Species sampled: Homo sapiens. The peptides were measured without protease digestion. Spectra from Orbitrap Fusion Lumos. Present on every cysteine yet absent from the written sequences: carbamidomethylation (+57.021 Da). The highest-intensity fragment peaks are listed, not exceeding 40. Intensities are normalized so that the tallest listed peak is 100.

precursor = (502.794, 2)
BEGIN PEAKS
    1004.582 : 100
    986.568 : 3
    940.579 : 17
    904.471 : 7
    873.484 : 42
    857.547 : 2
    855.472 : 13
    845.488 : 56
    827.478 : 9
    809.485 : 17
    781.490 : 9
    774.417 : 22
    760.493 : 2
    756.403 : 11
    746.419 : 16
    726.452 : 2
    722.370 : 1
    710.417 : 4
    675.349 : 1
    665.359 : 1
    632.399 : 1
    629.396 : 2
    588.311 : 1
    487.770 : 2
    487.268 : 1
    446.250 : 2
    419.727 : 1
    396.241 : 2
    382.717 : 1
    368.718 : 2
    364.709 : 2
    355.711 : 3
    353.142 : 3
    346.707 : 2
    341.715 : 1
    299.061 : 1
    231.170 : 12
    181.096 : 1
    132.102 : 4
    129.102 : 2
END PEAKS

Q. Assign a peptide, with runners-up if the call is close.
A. M[Oxidation]PKKSSVVL (99%)

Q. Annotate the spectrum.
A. 132.10 [y1], 181.10 [b2-CH4SO], 231.17 [y2], 588.31 [b5], 632.40 [y6], 675.35 [b6], 710.42 [b7-CH4SO], 746.42 [a7], 756.40 [b7-H2O], 760.49 [y7], 774.42 [b7], 809.49 [b8-CH4SO], 845.49 [a8], 855.47 [b8-H2O], 857.55 [y8], 873.48 [b8], 1004.58 [parent]

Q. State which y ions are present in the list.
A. y1, y2, y6, y7 and y8.